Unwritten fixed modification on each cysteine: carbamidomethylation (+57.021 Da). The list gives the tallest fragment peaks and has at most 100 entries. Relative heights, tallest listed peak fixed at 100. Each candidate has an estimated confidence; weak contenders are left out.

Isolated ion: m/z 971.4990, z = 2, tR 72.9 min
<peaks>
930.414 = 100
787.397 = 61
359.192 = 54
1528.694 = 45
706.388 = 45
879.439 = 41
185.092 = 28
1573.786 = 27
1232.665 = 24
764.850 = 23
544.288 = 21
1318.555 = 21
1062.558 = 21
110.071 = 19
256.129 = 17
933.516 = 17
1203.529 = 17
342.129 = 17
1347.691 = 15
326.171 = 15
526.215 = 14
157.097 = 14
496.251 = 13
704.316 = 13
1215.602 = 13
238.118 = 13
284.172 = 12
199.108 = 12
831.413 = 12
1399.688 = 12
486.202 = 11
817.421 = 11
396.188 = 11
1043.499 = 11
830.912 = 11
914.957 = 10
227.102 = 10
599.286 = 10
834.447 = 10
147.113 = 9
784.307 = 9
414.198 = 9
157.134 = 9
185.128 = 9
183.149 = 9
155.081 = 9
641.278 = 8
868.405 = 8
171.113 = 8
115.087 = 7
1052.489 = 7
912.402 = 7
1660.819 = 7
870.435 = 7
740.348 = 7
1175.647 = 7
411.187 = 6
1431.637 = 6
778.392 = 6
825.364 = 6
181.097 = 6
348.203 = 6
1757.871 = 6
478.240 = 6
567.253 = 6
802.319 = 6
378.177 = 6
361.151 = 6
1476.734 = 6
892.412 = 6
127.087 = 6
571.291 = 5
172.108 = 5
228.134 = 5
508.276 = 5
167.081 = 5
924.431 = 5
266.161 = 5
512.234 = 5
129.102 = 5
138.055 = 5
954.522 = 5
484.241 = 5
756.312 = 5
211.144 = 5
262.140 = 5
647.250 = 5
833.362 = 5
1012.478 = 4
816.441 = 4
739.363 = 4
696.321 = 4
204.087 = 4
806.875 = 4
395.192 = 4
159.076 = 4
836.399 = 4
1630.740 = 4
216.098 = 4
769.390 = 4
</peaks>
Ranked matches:
* IAPSPEDGLEVQPLHPDK, probability 99%
Share of listed intensity explained: 47%
Source protein: Transporter (SLC6A9, A4IFH2)
Position in protein: 597-614
Species: Bos taurus
Residues whose order the peaks leave open: P13-L14
Marked peaks:
y1+: 147.113
y2+: 262.140
y3+: 359.192
y4+: 496.251
y6+: 706.388
y7+: 834.447
y8+: 933.516
y9+: 1062.558
y10+: 1175.647
y11+: 1232.665
y12+: 1347.691
y13+: 1476.734
y14+: 1573.786
y14++: 787.397
y15+: 1660.819
y15++: 830.912
y16+: 1757.871
y16++: 879.439
y17++: 914.957
b2+: 185.128
y1-H2O+: 129.102
y4-H2O+: 478.240
y7-H2O+: 816.441
y7-NH3+: 817.421
y14-H2O++: 778.392
y16-H2O++: 870.435
a2+: 157.134
int(APS-H2O): 238.118
int(APS): 256.129
int(PED): 342.129
int(PLH): 348.203
int(PSPE): 411.187
int(PEDGL): 512.234
int(PSPED): 526.215
int(PEDGLE): 641.278
imm H: 110.071
y15++ isotope: 831.413

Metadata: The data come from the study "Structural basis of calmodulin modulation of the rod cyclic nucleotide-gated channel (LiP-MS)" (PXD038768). Taxonomy: Bos taurus. The proteins had been digested by trypsin. Spectra were recorded on Orbitrap Exploris 480 using HCD fragmentation.